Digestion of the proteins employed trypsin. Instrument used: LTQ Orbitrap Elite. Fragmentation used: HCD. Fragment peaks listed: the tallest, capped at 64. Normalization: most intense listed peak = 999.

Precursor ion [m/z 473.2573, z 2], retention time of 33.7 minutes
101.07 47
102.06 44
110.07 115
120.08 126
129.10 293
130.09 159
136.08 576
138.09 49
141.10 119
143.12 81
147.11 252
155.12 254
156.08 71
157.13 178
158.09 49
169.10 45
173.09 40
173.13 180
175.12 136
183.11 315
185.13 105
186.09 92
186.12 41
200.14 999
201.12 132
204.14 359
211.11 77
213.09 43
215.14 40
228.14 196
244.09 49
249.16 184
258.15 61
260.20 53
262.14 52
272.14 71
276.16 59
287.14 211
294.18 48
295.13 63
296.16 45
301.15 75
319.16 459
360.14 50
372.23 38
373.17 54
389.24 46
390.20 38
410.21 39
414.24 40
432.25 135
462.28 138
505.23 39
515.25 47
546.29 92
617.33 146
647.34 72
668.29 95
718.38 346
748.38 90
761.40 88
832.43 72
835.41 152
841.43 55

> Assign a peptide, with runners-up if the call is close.
NLTANIN[Deamidated]GK
Estimated probability: 99%

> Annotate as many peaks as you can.
200.14: a2, 319.16: y3, 204.14: y2, 718.38: y7, 129.10: y1-H2O, 147.11: y1, 287.14: internal-TAN, 228.14: b2, 130.09: y1-NH3, 617.33: y6, 432.25: y4, 546.29: y5, 211.11: b2-NH3, 301.15: y3-H2O, 186.12: y2-H2O, 414.24: y4-H2O

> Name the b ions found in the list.
b2.